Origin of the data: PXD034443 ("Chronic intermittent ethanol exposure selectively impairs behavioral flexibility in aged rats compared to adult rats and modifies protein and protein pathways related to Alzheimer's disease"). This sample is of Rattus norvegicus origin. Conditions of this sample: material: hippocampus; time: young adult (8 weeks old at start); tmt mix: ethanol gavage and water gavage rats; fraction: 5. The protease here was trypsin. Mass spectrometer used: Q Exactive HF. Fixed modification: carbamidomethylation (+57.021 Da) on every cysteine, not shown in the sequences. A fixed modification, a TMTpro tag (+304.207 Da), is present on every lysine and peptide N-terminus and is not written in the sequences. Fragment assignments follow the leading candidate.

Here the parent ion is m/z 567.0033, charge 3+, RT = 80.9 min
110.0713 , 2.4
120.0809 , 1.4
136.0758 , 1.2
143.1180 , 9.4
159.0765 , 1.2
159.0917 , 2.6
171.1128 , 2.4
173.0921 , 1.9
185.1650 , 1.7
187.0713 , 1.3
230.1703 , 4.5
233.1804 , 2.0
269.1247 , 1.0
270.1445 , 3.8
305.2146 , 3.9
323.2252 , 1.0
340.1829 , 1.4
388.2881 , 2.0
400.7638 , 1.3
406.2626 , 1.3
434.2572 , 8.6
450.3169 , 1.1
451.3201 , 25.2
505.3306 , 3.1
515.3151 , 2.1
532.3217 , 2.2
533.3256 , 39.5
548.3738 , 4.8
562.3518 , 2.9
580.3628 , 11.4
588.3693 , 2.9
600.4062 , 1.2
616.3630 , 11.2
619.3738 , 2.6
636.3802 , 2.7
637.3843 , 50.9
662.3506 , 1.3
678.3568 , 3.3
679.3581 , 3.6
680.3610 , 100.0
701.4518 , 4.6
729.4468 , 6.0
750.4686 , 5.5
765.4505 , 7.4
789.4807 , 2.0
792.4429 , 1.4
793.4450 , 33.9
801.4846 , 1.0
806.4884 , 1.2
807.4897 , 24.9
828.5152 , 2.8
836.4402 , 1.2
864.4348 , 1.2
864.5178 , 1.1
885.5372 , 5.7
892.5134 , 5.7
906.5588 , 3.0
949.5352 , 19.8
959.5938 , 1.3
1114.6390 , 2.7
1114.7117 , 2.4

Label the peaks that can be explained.
451.3201: y1+ +K; 580.3628: y2+ +E; 637.3843: y3+ +G; 750.4686: y4+ +I; 807.4897: y5+ +G; 906.5588: y6+ +V; 434.2572: b1+ +E; 533.3256: b2+ +V; 680.3610: b3+ +M(ox); 793.4450: b4+ +I; 892.5134: b5+ +V; 949.5352: b6+ +G; 562.3518: y2-H2O+; 619.3738: y3-H2O+; 789.4807: y5-H2O+; 515.3151: b2-H2O+; 616.3630: b3-CH4SO+; 662.3506: b3-H2O+; 729.4468: b4-CH4SO+; 828.5152: b5-CH4SO+; 885.5372: b6-CH4SO+; 406.2626: a1+; 505.3306: a2+; 765.4505: a4+; 864.5178: a5+; 143.1180: int(GI-CO); 159.0765: int(GE-CO); 171.1128: int(GI); 187.0713: int(GE); 305.2146: tag ion

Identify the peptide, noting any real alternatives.
EVM(ox)IVGIGEK (99%)

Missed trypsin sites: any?
No missed sites.